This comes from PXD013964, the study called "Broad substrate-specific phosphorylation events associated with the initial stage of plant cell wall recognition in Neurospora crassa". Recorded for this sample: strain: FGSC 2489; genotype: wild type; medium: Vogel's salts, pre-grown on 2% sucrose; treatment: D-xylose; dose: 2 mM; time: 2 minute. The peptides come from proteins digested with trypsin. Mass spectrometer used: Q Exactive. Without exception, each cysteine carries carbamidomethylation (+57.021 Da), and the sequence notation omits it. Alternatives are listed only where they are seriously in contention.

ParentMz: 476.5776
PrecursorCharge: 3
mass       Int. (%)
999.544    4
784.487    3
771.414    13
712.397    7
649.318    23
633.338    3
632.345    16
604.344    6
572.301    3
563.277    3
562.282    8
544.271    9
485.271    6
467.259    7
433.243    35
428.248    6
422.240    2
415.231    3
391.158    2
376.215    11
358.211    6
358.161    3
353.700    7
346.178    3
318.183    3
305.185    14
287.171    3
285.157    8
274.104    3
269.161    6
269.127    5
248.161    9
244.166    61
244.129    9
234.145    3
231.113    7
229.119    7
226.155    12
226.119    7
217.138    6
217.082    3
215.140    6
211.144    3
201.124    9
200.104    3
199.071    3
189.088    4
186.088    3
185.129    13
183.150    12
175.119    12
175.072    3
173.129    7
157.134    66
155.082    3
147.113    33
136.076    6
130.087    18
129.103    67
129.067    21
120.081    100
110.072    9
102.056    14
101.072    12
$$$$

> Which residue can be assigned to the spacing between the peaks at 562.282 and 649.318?
Observed 87.036, residue mass 87.032, matched to serine (S).

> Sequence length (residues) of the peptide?
The peptide is 14 residues long.

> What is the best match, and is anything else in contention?
AGIKDFFSEGAGTK (confidence 0.99)

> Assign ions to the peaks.
147.113 y1, 248.161 y2, 305.185 y3, 376.215 y4, 433.243 y5, 562.282 y6, 649.318 y7, 129.067 b2, 485.271 b5, 632.345 b6, 129.103 y1-H2O, 130.087 y1-NH3, 287.171 y3-H2O, 358.211 y4-H2O, 415.231 y5-H2O, 544.271 y6-H2O, 467.259 b5-H2O, 101.072 a2, 604.344 a6, 186.088 internal GAG, 189.088 internal SE-CO, 199.071 internal SE-H2O, 217.082 internal SE, 244.129 internal KD, 274.104 internal SEG, 102.056 imm(E), 120.081 imm(F)